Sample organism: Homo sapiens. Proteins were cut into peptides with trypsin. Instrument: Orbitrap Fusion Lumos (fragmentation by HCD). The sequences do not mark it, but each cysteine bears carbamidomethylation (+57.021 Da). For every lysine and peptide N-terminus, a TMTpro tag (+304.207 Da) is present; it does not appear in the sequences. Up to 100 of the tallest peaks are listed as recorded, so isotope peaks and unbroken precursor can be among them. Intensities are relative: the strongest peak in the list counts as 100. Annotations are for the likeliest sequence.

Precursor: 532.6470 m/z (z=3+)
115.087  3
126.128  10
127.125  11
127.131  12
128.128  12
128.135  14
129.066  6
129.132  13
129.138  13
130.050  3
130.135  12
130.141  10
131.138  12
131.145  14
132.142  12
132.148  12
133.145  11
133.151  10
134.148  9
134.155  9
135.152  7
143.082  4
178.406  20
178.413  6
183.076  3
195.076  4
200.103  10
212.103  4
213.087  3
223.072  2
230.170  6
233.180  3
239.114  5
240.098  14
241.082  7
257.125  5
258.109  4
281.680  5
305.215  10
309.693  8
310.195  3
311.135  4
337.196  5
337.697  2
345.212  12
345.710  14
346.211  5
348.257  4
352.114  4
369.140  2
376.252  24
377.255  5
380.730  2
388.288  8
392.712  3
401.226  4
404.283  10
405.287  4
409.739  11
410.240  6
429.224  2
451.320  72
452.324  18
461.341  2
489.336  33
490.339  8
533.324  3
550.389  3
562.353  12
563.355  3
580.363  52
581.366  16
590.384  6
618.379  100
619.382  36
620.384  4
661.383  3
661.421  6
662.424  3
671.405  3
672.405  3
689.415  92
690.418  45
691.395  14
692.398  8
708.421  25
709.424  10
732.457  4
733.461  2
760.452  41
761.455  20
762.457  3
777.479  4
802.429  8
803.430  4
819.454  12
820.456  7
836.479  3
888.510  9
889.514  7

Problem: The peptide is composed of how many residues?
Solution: A total of 9 residues.

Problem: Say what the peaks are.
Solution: 451.320 y1, 580.363 y2, 708.421 y3, 836.479 y4, 376.252 b1, 489.336 b2, 618.379 b3, 689.415 b4, 760.452 b5, 888.510 b6, 562.353 y2-H2O, 281.680 y2-H2O^2+, 691.395 y3-NH3, 345.710 y3-H2O^2+, 819.454 y4-NH3, 409.739 y4-H2O^2+, 671.405 b4-H2O, 348.257 a1, 461.341 a2, 590.384 a3, 661.421 a4, 732.457 a5, 115.087 internal AA-CO, 143.082 internal AA, 200.103 internal AQ, 240.098 internal QE-H2O, 257.125 internal QQ, 258.109 internal QE, 305.215 tag ion, 126.128 tag reporter, 127.125 tag reporter, 127.131 tag reporter, 128.128 tag reporter, 128.135 tag reporter, 129.132 tag reporter, 129.138 tag reporter, 130.135 tag reporter, 130.141 tag reporter, 131.138 tag reporter, 131.145 tag reporter, 132.142 tag reporter, 132.148 tag reporter, 133.145 tag reporter, 133.151 tag reporter, 134.148 tag reporter, 134.155 tag reporter, 135.152 tag reporter, 346.211 y3-H2O^2+ iso1, 377.255 b1 iso1, 410.240 y4-H2O^2+ iso1, 452.324 y1 iso1, 490.339 b2 iso1, 563.355 y2-H2O iso1, 581.366 y2 iso1, 619.382 b3 iso1, 620.384 b3 iso2, 662.424 a4 iso1, 690.418 b4 iso1, 692.398 y3-NH3 iso1, 709.424 y3 iso1, 733.461 a5 iso1, 761.455 b5 iso1, 762.457 b5 iso2, 820.456 y4-NH3 iso1, 889.514 b6 iso1

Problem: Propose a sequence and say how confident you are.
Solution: ALEAAQQEK
Estimated probability: 99%

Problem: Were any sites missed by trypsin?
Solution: It has none.

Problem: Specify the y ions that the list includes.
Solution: y1, y2, y3 and y4.

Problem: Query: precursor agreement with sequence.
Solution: theoretical_mz=532.6465; error=+1.0 ppm.